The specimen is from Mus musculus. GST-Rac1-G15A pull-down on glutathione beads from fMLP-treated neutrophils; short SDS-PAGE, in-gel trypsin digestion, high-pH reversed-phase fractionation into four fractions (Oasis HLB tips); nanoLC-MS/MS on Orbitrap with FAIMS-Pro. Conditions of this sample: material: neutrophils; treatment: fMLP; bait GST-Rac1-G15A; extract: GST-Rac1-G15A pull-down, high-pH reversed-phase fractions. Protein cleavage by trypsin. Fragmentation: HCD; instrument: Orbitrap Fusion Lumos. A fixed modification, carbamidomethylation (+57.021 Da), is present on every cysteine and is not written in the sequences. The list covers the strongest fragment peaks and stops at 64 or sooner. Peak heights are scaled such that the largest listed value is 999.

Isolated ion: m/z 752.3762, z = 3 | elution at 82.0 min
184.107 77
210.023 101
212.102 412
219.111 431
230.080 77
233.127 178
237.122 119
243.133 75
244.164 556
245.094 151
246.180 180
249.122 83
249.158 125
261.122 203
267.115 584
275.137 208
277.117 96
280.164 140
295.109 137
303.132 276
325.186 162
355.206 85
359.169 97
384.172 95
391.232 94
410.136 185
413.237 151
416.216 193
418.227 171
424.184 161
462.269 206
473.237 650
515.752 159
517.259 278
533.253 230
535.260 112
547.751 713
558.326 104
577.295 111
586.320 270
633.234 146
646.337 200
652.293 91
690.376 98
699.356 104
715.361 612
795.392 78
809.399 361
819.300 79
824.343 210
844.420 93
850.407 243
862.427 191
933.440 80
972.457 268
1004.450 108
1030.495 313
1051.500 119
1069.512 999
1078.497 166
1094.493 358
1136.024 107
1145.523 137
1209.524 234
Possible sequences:
1. (+26)-FELGLEFPNLPYYIDGDVK [very likely]
Calculated monoisotopic mass: 2254.1198 Da | Error: -5.8 ppm | Bonds covered: 13 of 18 | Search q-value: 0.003 | Protein's organism: Schistosoma japonicum | Observed mass: 2254.107 Da | Order not shown by the fragments: F1-E2, P8-L10, G16-D17, V18-K19
Fragment matches: 1069.512 = y9, 473.237 = b4, 715.361 = b6, 809.399 = y7, 303.132 = b2, 586.320 = b5, 972.457 = y8, 533.253 = y5, 275.137 = a2, 646.337 = y6, 416.216 = b3, 862.427 = b7, 246.180 = y2, 418.227 = y4, 325.186 = int. PNL, 424.184 = int. PYY, 413.237 = int. ELGL, 1051.500 = y9-H2O, 535.260 = y9++, 558.326 = a5, 359.169 = int. FPN, 844.420 = b7-H2O, 652.293 = int. PYYID